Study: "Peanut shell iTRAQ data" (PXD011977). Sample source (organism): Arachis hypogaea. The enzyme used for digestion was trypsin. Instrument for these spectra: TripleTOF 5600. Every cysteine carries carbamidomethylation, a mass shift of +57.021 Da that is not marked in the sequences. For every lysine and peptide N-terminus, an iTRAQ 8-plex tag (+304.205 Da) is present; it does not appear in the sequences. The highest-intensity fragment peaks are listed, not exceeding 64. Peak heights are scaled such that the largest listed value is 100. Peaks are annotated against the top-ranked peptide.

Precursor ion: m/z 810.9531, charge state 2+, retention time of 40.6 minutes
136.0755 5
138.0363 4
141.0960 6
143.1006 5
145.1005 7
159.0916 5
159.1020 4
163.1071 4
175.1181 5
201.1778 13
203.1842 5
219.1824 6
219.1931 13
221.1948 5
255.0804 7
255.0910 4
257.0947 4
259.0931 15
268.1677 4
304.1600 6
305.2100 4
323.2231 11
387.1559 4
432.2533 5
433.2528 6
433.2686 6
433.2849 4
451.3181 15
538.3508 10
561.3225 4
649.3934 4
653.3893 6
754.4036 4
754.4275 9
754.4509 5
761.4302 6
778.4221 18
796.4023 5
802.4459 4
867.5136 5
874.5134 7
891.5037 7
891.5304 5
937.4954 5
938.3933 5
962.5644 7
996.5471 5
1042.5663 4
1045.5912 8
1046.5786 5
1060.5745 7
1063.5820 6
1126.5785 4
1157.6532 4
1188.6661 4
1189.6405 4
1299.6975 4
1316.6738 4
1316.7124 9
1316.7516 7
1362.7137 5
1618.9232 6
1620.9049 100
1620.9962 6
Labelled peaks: {"175.1181": "y1 +R", "432.2533": "y4 +LSG", "1060.5745": "y9", "433.2686": "b1 +Q", "561.3225": "b2 +Q", "1189.6405": "b7", "1042.5663": "y9-H2O", "802.4459": "parent-NH3^2", "159.0916": "W immonium", "305.2100": "whole tag"}
Proposed peptide: QQWLLSELSGR 0.90
Cleavages seen: 4 of 10
Observed mass: 1619.892 Da
Order not shown by the fragments: W3-E7, L8-G10